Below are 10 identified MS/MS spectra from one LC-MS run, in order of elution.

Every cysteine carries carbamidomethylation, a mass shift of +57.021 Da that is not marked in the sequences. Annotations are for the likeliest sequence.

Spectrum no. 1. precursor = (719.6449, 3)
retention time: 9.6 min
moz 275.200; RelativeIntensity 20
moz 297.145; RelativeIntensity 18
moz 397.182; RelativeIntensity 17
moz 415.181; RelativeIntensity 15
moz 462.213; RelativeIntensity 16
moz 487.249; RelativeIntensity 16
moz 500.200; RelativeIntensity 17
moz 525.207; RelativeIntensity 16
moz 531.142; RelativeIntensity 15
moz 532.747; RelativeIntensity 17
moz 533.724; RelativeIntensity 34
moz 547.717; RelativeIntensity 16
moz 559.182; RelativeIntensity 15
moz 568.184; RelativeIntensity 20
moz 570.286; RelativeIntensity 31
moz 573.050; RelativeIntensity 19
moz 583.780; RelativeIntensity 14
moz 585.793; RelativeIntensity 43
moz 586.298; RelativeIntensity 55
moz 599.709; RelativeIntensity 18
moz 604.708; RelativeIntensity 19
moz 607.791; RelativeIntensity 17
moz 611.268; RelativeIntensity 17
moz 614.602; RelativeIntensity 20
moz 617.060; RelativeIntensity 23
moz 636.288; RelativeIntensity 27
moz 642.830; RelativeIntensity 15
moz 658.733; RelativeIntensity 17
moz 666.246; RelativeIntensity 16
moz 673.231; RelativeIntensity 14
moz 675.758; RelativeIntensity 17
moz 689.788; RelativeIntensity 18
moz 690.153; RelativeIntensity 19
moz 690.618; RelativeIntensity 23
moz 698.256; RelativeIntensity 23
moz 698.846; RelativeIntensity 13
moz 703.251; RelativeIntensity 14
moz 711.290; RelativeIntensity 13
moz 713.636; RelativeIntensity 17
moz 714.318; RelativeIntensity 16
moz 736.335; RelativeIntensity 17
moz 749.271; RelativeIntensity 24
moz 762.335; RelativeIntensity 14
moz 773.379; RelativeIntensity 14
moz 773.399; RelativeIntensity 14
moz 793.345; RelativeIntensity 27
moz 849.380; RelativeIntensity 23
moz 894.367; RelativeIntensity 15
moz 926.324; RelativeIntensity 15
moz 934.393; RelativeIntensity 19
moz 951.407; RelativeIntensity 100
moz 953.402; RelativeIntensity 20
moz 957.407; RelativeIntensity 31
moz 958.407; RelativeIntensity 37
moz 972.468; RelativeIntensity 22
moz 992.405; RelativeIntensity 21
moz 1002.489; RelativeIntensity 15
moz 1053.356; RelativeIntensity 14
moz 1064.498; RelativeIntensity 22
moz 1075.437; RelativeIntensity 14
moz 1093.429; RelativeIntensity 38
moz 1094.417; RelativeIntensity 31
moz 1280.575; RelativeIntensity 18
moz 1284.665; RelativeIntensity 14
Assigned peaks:
ion	m/z
y8	951.41
b10	1093.43
y17^2+	957.41
y6	793.35
y9	1064.50
b9	992.41
y8-NH3	934.39
y12-NH3^2+	689.79
y11	1280.58
p-H2O^3+	713.64
y6^2+	397.18
y9^2+	532.75
b10-H2O	1075.44
b7	762.34
Shortlist: {"DKGCSTLDDTIGTCNDEKK": "90%"}
Calculated mass: 2155.9362 Da; Matched intensity: 27%; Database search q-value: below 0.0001; Observed mass: 2155.913 Da

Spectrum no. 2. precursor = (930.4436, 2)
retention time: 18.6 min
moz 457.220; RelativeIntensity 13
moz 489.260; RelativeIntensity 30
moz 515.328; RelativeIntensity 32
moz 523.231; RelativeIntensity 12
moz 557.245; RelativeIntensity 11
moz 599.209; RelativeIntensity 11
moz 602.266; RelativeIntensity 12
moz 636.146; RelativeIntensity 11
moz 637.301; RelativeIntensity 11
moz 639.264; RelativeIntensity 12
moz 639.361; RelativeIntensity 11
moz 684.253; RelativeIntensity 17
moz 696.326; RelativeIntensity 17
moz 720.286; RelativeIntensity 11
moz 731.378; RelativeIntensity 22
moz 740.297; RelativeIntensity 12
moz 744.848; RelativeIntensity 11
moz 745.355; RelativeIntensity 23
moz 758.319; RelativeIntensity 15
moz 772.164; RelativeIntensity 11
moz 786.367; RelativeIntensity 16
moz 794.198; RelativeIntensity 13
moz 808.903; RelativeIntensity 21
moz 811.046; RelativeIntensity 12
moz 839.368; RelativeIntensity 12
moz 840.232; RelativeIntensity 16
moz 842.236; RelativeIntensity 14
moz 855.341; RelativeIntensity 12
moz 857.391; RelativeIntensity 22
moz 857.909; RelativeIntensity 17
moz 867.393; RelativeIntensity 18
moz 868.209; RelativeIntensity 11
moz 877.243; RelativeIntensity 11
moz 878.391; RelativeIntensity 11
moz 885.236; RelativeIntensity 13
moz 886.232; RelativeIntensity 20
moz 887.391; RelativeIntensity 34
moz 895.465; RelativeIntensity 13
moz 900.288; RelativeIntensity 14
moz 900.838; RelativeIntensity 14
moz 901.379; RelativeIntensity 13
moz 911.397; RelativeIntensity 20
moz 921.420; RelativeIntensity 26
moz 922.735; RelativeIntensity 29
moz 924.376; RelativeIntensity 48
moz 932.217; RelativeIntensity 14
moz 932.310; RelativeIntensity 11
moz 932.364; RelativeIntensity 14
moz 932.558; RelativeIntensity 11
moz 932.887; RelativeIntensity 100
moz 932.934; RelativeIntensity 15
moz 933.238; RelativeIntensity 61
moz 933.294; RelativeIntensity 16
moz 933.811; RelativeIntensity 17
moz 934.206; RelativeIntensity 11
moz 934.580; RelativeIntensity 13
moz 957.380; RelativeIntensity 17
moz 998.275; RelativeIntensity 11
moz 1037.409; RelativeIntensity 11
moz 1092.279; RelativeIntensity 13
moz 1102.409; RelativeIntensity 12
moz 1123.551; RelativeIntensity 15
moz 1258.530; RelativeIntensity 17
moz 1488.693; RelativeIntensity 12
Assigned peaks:
ion	m/z
y4	489.26
p-H2O^2+	921.42
y6	731.38
b15^2+	857.39
y13^2+	808.90
y11^2+	696.33
b11	1258.53
y14-NH3^2+	857.91
y9	1123.55
y12	1488.69
y12^2+	744.85
Shortlist: {"AGDKPHMQTYEIDLNK": "90%"}
Calculated mass: 1858.8883 Da; Matched intensity: 18%; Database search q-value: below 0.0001; Observed mass: 1858.873 Da

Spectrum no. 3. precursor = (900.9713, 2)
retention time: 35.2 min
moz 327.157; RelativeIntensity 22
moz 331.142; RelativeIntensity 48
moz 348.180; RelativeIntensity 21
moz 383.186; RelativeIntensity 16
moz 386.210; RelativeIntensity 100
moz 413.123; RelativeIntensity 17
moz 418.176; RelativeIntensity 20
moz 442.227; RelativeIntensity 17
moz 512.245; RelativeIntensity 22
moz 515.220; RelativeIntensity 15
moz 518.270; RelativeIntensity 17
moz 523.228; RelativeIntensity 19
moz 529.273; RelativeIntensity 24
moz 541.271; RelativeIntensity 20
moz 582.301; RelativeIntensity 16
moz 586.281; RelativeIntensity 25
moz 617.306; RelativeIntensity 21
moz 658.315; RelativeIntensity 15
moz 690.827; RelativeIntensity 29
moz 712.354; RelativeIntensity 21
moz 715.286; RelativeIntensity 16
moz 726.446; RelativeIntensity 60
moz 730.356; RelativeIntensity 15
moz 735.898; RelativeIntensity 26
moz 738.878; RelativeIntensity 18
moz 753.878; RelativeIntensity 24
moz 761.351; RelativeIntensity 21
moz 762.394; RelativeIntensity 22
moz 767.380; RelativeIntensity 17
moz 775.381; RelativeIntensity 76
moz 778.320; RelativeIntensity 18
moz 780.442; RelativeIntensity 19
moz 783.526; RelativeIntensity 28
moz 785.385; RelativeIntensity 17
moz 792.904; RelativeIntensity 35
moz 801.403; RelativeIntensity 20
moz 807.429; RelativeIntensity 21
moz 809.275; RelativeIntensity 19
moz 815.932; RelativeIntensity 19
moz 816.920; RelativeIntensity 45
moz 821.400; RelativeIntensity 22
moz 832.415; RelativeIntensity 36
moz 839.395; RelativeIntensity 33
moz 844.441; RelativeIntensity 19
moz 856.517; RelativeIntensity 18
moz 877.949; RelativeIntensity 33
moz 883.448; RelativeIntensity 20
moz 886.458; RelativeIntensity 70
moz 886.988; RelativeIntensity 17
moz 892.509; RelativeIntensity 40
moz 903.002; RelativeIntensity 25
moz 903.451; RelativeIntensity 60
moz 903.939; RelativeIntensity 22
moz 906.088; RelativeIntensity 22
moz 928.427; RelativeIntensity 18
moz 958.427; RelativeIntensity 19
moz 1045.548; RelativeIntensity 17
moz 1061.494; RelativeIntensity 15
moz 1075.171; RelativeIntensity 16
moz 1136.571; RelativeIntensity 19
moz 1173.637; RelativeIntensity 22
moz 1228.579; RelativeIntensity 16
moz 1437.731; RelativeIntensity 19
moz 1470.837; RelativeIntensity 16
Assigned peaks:
ion	m/z
y3	386.21
b3	331.14
y13^2+	735.90
y10	1173.64
b4	418.18
y14^2+	815.93
y13	1470.84
b5	515.22
Shortlist: {"AVCSPLTSMQVIKPNR": "90%"}
Calculated mass: 1799.9386 Da; Matched intensity: 16%; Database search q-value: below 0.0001; Observed mass: 1799.928 Da

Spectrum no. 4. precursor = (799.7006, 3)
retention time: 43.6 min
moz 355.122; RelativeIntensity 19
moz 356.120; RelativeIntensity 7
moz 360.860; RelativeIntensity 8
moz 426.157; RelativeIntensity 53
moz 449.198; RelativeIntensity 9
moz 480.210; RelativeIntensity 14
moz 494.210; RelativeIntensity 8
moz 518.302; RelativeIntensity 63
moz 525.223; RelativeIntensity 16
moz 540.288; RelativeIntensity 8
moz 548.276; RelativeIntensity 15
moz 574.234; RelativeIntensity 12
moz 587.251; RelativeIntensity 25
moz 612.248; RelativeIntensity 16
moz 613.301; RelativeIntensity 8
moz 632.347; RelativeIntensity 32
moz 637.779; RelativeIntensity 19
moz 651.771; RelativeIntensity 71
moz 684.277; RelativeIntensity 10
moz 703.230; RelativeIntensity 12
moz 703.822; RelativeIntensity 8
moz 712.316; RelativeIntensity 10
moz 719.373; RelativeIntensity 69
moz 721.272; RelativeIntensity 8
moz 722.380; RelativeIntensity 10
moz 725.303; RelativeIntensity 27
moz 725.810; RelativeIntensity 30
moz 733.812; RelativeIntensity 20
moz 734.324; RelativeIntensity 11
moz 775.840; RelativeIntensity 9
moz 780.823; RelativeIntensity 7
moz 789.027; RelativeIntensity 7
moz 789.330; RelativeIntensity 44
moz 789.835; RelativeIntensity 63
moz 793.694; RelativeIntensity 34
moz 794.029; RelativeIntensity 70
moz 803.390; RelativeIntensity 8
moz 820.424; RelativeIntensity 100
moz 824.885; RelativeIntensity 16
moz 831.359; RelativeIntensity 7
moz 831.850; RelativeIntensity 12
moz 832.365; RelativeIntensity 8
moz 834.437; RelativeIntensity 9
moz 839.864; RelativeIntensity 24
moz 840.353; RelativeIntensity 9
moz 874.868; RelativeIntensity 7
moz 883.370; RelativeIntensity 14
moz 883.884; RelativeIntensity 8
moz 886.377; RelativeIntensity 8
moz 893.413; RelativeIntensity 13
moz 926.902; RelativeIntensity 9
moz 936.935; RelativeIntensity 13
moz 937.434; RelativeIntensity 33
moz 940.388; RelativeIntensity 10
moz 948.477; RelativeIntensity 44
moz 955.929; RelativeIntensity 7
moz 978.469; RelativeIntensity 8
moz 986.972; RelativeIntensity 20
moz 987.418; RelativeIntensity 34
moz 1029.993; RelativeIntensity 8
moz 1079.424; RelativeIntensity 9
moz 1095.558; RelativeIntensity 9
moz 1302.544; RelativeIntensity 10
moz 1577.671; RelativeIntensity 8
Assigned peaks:
ion	m/z
y7	820.42
b11^2+	651.77
p-NH3^3+	794.03
y6	719.37
y4	518.30
b13^2+ M+1	789.84
b4	426.16
y8	948.48
b13^2+	789.33
p-H2O^3+	793.69
b9	987.42
y5	632.35
b12^2+ M+1	725.81
b12^2+	725.30
b10^2+	587.25
b14^2+	839.86
b3	355.12
b6	612.25
y13^2+	824.89
b5	525.22
y9^2+	548.28
b15^2+	883.37
y15^2+	936.94
y14^2+	893.41
b16^2+	940.39
b11	1302.54
y9	1095.56
b9^2+	494.21
b8	886.38
b13	1577.67
y7-NH3	803.39
b15-NH3^2+	874.87
b13-NH3^2+	780.82
Shortlist: {"[-17.0265]-QENAVSHHTWEFQTSNPVFR": "99%"}
Calculated mass: 2396.0934 Da; Matched intensity: 74%; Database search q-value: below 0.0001; Observed mass: 2396.080 Da

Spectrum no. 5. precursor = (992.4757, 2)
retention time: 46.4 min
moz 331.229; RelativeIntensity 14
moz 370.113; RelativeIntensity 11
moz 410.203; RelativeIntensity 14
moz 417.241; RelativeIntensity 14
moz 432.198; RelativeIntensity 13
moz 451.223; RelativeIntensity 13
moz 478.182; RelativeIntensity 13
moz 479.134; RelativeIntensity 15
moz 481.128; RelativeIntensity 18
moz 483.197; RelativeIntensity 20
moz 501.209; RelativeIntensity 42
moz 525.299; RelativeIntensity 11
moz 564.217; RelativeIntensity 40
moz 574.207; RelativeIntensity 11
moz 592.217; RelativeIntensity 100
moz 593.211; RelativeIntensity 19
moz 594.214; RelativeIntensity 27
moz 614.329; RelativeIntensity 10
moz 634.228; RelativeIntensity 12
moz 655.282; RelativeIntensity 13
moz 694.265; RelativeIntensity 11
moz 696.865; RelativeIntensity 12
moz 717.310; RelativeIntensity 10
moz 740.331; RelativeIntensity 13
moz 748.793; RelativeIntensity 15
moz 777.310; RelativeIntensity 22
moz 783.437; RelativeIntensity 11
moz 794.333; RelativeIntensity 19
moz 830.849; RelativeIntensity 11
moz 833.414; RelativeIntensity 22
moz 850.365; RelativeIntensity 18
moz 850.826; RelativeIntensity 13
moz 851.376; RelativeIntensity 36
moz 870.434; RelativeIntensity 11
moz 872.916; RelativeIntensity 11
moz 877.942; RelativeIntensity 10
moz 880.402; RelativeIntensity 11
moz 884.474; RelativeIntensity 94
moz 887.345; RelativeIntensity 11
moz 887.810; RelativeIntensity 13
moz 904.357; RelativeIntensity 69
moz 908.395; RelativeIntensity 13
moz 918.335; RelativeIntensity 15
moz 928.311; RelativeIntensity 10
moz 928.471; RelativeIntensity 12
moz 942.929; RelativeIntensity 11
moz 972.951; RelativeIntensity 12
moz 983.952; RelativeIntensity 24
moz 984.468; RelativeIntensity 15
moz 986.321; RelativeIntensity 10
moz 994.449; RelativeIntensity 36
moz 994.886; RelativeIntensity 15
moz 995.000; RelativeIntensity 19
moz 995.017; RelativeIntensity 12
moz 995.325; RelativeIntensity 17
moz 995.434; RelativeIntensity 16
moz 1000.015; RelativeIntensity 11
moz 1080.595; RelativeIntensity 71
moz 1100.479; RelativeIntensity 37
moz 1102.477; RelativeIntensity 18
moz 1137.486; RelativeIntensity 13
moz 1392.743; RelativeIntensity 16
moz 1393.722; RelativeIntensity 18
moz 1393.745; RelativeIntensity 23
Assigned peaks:
ion	m/z
b5	592.22
y7	884.47
y9	1080.60
b8	904.36
b10	1100.48
p-NH3^2+	983.95
y12 M+1	1393.75
y12	1392.74
b4	479.13
y3	417.24
y12^2+	696.87
b5-H2O	574.21
Shortlist: {"CASCLPSQPVPIQELER": "90%"}
Calculated mass: 1982.9554 Da; Matched intensity: 37%; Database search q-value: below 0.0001; Observed mass: 1982.937 Da

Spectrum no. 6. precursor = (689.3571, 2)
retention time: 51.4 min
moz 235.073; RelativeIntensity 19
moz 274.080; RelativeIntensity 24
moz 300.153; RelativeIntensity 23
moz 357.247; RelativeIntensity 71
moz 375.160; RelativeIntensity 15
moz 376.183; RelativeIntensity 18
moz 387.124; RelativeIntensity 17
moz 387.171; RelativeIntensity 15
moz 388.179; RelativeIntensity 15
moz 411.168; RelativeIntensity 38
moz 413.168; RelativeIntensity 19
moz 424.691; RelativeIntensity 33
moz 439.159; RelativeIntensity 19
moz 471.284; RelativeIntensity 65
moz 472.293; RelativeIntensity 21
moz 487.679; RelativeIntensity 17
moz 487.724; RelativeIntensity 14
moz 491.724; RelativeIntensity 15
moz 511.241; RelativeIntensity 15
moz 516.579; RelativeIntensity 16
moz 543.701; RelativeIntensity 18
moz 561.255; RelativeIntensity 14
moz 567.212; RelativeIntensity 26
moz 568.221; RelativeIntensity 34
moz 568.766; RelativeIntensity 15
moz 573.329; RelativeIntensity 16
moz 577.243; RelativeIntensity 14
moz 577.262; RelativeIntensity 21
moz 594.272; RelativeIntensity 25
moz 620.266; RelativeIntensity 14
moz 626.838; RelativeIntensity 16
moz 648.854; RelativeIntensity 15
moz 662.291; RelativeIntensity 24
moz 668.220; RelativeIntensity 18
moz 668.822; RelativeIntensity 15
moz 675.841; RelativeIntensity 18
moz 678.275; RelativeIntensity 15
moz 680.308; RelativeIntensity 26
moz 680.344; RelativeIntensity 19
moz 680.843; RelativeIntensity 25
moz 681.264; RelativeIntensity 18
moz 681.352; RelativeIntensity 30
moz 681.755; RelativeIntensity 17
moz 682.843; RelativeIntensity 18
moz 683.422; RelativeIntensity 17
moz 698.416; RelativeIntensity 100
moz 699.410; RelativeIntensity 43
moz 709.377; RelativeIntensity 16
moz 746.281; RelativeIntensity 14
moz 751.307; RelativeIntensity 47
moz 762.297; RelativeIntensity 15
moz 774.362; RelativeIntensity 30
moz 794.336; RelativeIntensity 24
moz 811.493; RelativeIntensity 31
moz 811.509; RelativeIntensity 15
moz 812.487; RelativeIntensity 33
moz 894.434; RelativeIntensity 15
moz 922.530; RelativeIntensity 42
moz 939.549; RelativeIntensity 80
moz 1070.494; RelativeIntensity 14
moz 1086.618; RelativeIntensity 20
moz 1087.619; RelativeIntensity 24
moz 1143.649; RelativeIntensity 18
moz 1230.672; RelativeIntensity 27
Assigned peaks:
ion	m/z
y6	698.42
y8	939.55
y3	357.25
y4	471.28
y8-NH3	922.53
a4	411.17
y11	1230.67
b6	680.31
b5	567.21
p-NH3^2+	680.84
b3-H2O	274.08
b7	794.34
y9 M+1	1087.62
b6-H2O	662.29
y9	1086.62
b4	439.16
b2	235.07
p-H2O^2+	680.34
y10	1143.65
b4-CH4SO	375.16
y7	811.51
Shortlist: {"M[+15.9949]SGFQINLNPLK": "99%"}
Calculated mass: 1376.7122 Da; Matched intensity: 46%; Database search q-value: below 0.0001; Observed mass: 1376.700 Da

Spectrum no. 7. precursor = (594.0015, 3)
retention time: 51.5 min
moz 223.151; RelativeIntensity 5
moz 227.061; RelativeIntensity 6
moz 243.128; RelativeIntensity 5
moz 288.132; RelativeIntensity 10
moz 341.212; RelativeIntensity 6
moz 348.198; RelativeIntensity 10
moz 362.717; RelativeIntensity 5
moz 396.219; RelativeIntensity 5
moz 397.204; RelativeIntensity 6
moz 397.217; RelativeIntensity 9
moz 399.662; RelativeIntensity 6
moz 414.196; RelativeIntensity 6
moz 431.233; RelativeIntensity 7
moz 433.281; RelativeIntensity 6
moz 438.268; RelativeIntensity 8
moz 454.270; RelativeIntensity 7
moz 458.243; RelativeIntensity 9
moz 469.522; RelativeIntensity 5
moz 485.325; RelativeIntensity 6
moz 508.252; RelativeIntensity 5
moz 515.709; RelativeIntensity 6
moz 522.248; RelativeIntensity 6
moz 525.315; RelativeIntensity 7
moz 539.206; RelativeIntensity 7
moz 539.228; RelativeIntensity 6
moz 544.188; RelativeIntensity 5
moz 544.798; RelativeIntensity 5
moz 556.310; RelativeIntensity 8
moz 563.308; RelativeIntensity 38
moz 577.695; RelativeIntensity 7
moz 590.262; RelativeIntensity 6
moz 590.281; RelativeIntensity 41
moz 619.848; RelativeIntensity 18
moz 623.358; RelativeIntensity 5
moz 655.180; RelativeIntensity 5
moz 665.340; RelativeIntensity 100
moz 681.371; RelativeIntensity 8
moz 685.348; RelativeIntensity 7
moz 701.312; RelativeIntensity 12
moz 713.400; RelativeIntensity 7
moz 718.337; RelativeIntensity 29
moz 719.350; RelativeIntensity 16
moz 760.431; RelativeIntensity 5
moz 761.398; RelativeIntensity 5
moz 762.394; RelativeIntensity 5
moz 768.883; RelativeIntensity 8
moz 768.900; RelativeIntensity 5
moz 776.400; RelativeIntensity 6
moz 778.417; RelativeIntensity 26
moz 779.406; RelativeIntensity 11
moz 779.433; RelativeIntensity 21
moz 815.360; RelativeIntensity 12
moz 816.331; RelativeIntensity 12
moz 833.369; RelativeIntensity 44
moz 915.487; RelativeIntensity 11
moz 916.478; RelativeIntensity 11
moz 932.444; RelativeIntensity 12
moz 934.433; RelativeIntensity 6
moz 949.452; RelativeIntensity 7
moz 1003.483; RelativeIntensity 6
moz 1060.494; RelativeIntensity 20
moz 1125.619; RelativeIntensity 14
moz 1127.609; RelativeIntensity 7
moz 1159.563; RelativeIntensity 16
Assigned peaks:
ion	m/z
y5	665.34
y9^2+	563.31
y6	778.42
y10^2+	619.85
y9	1125.62
y7	915.49
internal-PLH	348.20
internal-WLP	397.22
y7^2+	458.24
y3	431.23
y3-NH3	414.20
y12-NH3^2+	768.90
y6-NH3	761.40
Shortlist: {"LIEWLPLHLPHQQR": "90%"}
Calculated mass: 1778.9944 Da; Matched intensity: 34%; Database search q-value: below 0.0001; Observed mass: 1778.983 Da

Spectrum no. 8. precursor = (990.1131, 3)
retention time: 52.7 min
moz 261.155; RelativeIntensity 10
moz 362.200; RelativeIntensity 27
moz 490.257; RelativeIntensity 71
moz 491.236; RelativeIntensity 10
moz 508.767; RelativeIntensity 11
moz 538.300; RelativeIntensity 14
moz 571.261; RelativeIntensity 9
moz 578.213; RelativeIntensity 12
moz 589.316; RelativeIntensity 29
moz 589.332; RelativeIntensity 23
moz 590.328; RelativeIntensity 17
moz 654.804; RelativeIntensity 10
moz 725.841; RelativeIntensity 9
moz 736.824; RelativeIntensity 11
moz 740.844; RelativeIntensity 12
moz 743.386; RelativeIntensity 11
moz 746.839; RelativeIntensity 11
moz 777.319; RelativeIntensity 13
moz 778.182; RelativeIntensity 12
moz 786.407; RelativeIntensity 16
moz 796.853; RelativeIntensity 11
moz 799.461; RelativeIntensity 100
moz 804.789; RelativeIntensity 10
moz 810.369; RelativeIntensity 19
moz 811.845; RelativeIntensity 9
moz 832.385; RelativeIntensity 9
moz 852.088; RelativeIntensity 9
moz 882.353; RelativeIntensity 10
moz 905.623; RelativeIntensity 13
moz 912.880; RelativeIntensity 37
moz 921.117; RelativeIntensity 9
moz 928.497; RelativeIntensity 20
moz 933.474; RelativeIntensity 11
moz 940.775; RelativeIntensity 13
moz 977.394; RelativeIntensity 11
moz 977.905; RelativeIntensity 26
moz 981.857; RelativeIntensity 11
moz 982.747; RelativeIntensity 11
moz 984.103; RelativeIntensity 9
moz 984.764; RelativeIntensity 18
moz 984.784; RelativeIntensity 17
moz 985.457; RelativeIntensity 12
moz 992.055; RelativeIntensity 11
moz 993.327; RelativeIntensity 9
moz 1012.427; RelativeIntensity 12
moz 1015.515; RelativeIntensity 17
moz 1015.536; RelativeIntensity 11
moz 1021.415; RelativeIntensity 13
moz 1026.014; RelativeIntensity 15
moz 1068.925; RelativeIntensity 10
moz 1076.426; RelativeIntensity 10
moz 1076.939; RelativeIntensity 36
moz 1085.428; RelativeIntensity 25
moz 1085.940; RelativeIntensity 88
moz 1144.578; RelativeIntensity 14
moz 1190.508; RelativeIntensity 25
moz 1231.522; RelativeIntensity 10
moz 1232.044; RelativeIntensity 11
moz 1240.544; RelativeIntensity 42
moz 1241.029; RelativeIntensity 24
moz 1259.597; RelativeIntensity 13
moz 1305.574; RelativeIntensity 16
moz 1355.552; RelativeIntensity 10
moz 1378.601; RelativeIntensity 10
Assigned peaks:
ion	m/z
y7	799.46
y4	490.26
b16^2+	912.88
y3	362.20
b19^2+	1085.43
b21^2+	1190.51
y5	589.33
y8	928.50
b7	786.41
b5	538.30
y10	1144.58
y11	1259.60
y9	1015.54
y13-H2O^2+	736.82
b8	933.47
b17^2+	977.39
b19-H2O^2+	1076.43
y2	261.16
p-H2O^3+	984.10
Shortlist: {"SISHIFTFDEEATCADESEPLVQTNK": "90%"}
Calculated mass: 2967.3444 Da; Matched intensity: 39%; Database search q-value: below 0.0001; Observed mass: 2967.317 Da

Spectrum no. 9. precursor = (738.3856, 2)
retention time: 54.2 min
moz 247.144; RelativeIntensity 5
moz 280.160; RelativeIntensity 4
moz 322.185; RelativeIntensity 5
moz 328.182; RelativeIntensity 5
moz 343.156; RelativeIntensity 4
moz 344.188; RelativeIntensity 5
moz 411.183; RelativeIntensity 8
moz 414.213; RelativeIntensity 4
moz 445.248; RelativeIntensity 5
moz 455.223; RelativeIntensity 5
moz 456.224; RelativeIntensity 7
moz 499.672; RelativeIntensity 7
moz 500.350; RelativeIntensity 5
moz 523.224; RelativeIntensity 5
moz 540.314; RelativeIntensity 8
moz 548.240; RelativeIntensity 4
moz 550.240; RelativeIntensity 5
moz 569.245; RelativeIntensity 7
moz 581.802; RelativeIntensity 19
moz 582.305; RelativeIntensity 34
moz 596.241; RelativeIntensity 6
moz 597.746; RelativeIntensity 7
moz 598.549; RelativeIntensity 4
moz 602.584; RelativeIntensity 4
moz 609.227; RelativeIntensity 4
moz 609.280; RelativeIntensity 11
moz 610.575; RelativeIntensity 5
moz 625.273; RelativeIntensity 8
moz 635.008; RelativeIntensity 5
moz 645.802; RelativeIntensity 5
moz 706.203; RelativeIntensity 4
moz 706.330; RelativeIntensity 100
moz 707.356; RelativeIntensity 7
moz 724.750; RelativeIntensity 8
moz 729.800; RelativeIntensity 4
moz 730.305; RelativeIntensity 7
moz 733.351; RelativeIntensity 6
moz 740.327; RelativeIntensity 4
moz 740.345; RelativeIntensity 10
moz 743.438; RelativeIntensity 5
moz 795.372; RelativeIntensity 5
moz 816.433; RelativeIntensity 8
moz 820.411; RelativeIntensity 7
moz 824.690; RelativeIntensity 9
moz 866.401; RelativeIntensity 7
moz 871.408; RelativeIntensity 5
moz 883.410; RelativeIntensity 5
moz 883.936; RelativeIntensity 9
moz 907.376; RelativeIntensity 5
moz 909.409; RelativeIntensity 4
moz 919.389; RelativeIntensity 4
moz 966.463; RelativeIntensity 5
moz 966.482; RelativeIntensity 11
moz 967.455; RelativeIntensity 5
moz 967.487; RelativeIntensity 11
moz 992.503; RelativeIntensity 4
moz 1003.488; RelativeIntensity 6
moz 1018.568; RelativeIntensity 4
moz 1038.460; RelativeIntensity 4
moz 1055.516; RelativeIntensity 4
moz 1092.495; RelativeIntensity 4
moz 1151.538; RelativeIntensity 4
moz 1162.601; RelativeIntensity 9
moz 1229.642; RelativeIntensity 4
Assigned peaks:
ion	m/z
y6	706.33
y10^2+	581.80
y8 M+1	967.49
y5	609.28
y8	966.48
y10	1162.60
Shortlist: {"ALEPVFLPPYDSK": "90%"}
Calculated mass: 1474.7708 Da; Matched intensity: 32%; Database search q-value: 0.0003; Observed mass: 1474.757 Da

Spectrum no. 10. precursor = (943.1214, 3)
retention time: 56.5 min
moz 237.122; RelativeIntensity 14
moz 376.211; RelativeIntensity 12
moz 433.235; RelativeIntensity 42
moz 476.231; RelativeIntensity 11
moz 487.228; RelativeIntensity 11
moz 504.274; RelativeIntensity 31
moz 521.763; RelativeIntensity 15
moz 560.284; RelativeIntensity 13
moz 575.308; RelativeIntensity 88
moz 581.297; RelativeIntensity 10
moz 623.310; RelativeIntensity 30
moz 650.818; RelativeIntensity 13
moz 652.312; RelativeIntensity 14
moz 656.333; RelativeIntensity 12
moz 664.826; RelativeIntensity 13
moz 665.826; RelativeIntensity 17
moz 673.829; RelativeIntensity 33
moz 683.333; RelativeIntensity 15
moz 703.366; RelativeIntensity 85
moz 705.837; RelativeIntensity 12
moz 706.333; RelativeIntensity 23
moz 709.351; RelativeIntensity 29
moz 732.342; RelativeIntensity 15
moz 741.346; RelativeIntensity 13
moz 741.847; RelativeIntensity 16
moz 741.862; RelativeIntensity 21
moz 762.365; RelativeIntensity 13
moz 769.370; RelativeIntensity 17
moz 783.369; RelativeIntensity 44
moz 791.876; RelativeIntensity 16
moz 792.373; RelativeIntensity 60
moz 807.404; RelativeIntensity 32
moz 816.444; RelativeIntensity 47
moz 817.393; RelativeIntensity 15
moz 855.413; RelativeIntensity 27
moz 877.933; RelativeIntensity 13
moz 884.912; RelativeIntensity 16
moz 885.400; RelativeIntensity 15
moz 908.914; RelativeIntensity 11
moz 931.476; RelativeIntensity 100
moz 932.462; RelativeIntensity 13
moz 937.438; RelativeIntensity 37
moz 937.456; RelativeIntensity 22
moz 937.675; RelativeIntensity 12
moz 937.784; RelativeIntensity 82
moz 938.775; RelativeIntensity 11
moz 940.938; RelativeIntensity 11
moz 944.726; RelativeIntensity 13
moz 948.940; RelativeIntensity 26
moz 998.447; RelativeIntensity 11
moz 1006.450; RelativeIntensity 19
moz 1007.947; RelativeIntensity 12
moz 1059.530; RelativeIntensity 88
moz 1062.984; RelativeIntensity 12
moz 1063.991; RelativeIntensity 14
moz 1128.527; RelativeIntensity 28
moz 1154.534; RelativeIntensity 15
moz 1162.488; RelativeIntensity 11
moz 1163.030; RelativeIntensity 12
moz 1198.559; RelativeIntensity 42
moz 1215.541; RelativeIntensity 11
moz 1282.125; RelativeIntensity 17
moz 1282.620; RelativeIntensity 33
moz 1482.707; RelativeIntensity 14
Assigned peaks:
ion	m/z
y9	931.48
y6	575.31
y10	1059.53
y7	703.37
y8	816.44
y4	433.24
y23^2+ M+1	1282.62
y12^2+	673.83
y15^2+	807.40
y5	504.27
y11^2+	623.31
y13^2+	709.35
b16^2+	948.94
p-NH3^3+	937.46
b17^2+	1006.45
y23^2+	1282.13
b15^2+	884.91
b13^2+ M+1	741.85
b14^2+	791.88
b13-H2O^2+	732.34
y10-NH3^2+	521.76
a2	237.12
b13^2+	741.35
y12-H2O^2+	664.83
b18^2+	1062.98
y3	376.21
b12^2+	705.84
internal-ATWQ	487.23
Shortlist: {"TYPEWHVATEPVATWQDIQAAGTQK": "99%"}
Calculated mass: 2826.3613 Da; Matched intensity: 55%; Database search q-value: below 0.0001; Observed mass: 2826.342 Da

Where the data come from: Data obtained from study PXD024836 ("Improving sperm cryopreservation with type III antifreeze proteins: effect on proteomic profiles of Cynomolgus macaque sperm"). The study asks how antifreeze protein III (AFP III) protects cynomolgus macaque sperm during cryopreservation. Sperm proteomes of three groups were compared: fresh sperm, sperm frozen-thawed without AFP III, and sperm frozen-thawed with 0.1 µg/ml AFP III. Sample conditions: organism: Macaca fascicularis; material: sperm. The protease here was trypsin. Instrument: timsTOF Pro.